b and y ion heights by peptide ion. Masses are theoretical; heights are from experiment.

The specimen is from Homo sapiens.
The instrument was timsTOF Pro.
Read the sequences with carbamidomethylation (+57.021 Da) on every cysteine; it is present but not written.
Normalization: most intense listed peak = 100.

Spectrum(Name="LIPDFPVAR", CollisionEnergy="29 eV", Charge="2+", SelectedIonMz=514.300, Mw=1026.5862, ms2=[
    (345.22, 20, "y3"),
    (442.28, 60, "y4"),
    (589.35, 67, "y5"),
    (704.37, 40, "y6"),
    (801.43, 100, "y7")
])

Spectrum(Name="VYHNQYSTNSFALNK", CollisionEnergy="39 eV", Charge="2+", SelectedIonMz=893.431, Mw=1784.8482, ms2=[
    (261.16, 100, "y2"),
    (374.24, 49, "y3"),
    (400.20, 99, "b3"),
    (445.28, 38, "y4"),
    (514.24, 83, "b4"),
    (592.35, 24, "y5"),
    (642.30, 60, "b5"),
    (679.38, 71, "y6"),
    (793.42, 9, "y7"),
    (805.36, 39, "b6"),
    (892.39, 16, "b7"),
    (894.47, 69, "y8"),
    (981.50, 45, "y9")
])

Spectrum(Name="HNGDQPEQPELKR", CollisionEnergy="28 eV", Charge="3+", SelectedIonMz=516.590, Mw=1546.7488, ms2=[
    (309.13, 71, "b3"),
    (321.70, 100, "y5++"),
    (325.14, 72, "b6++"),
    (416.30, 54, "y3"),
    (424.16, 81, "b4"),
    (545.34, 33, "y4"),
    (552.22, 89, "b5"),
    (642.39, 98, "y5"),
    (705.85, 21, "y12++"),
    (770.45, 24, "y6"),
    (778.31, 63, "b7"),
    (899.49, 28, "y7"),
    (906.37, 47, "b8"),
    (996.55, 54, "y8")
])

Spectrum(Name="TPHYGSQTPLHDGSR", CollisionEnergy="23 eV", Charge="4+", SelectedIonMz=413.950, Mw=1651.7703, ms2=[
    (342.67, 100, "y6++"),
    (391.20, 78, "y7++"),
    (434.20, 87, "y4"),
    (571.26, 98, "y5"),
    (684.34, 59, "y6"),
    (781.40, 37, "y7")
])

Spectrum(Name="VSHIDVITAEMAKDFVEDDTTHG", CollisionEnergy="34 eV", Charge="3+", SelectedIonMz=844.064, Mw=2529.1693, ms2=[
    (314.15, 29, "y3"),
    (324.17, 38, "b3"),
    (437.25, 61, "b4"),
    (468.76, 74, "b9++"),
    (530.22, 23, "y5"),
    (552.28, 45, "b5"),
    (632.28, 100, "y11++"),
    (645.25, 15, "y6"),
    (651.35, 33, "b6"),
    (698.37, 37, "b13++"),
    (764.43, 41, "b7"),
    (774.29, 27, "y7"),
    (829.42, 52, "b15++"),
    (833.36, 37, "y15++"),
    (865.48, 45, "b8"),
    (873.36, 38, "y8"),
    (883.88, 65, "y16++"),
    (940.42, 48, "y17++"),
    (1000.99, 38, "b18++"),
    (1020.43, 25, "y9"),
    (1047.47, 50, "y19++"),
    (1065.56, 40, "b10"),
    (1104.01, 39, "y20++"),
    (1135.45, 6, "y10"),
    (1196.60, 12, "b11"),
    (1263.55, 31, "y11")
])

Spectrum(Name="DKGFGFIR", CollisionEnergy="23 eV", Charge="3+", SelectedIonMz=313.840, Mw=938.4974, ms2=[
    (288.20, 98, "y2"),
    (301.15, 86, "b3"),
    (435.27, 100, "y3"),
    (492.29, 74, "y4"),
    (639.36, 53, "y5"),
    (696.38, 57, "y6")
])

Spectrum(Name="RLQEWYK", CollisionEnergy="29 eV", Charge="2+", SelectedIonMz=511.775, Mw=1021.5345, ms2=[
    (310.18, 95, "y2"),
    (398.25, 36, "b3"),
    (527.29, 58, "b4"),
    (713.37, 100, "b5"),
    (866.44, 9, "y6"),
    (876.44, 48, "b6")
])

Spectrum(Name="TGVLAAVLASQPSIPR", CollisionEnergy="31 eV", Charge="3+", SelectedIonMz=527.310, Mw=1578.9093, ms2=[
    (258.14, 36, "b3"),
    (285.17, 34, "y5++"),
    (371.23, 22, "b4"),
    (385.26, 32, "y3"),
    (442.27, 37, "b5"),
    (472.29, 3, "y4"),
    (513.30, 29, "b6"),
    (534.31, 15, "y10++"),
    (569.34, 83, "y5"),
    (612.37, 100, "b7"),
    (697.40, 41, "y6"),
    (725.46, 18, "b8"),
    (784.43, 29, "y7"),
    (796.49, 66, "b9"),
    (855.47, 33, "y8"),
    (968.55, 12, "y9"),
    (1067.62, 13, "y10")
])

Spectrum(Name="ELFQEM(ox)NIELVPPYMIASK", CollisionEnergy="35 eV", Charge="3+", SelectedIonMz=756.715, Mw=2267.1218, ms2=[
    (234.14, 43, "y2"),
    (243.13, 63, "b2"),
    (390.20, 55, "b3"),
    (405.21, 81, "y7++"),
    (453.74, 79, "y8++"),
    (518.26, 40, "b4"),
    (549.31, 92, "y5"),
    (647.30, 64, "b5"),
    (712.37, 70, "y6"),
    (794.34, 50, "b6"),
    (809.42, 89, "y7"),
    (811.42, 44, "y14++"),
    (875.94, 44, "y15++"),
    (906.48, 100, "y8"),
    (908.38, 60, "b7"),
    (1005.54, 17, "y9"),
    (1021.47, 49, "b8"),
    (1150.51, 62, "b9"),
    (1247.67, 30, "y11")
])

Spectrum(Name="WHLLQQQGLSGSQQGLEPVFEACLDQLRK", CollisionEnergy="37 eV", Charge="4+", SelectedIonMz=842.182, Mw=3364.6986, ms2=[
    (303.21, 37, "y2"),
    (324.15, 23, "b2"),
    (416.30, 40, "y3"),
    (437.23, 32, "b3"),
    (467.75, 45, "b7++"),
    (496.26, 69, "b8++"),
    (502.27, 28, "y8++"),
    (544.36, 22, "y4"),
    (550.31, 11, "b4"),
    (552.80, 52, "b9++"),
    (566.79, 31, "y9++"),
    (596.32, 38, "b10++"),
    (640.33, 33, "y10++"),
    (678.37, 43, "b5"),
    (689.86, 49, "y11++"),
    (732.37, 40, "b13++"),
    (738.39, 29, "y12++"),
    (772.47, 24, "y6"),
    (796.40, 29, "b14++"),
    (802.91, 48, "y13++"),
    (806.43, 28, "b6"),
    (824.91, 20, "b15++"),
    (859.45, 38, "y14++"),
    (887.96, 100, "y15++"),
    (932.50, 48, "y7"),
    (934.49, 39, "b7"),
    (951.99, 91, "y16++"),
    (991.51, 31, "b8"),
    (994.50, 13, "b18++"),
    (1003.54, 37, "y8"),
    (1016.02, 35, "y17++"),
    (1104.59, 21, "b9"),
    (1131.56, 27, "y20++"),
    (1132.58, 10, "y9"),
    (1191.63, 20, "b10"),
    (1216.62, 42, "y22++"),
    (1248.65, 17, "b11"),
    (1280.64, 33, "y23++"),
    (1475.77, 29, "y12")
])

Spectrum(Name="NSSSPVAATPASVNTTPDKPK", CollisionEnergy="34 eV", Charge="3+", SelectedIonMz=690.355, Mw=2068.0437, ms2=[
    (372.26, 51, "y3"),
    (376.15, 37, "b4"),
    (584.34, 100, "y5"),
    (627.84, 35, "y12++"),
    (678.36, 39, "y13++"),
    (685.39, 34, "y6"),
    (713.88, 45, "y14++"),
    (714.34, 38, "b8"),
    (749.40, 49, "y15++"),
    (786.44, 31, "y7"),
    (847.46, 78, "y17++"),
    (890.98, 78, "y18++"),
    (900.48, 36, "y8"),
    (934.49, 59, "y19++"),
    (978.01, 55, "y20++"),
    (1086.58, 37, "y10"),
    (1157.62, 46, "y11"),
    (1254.67, 46, "y12"),
    (1355.72, 36, "y13")
])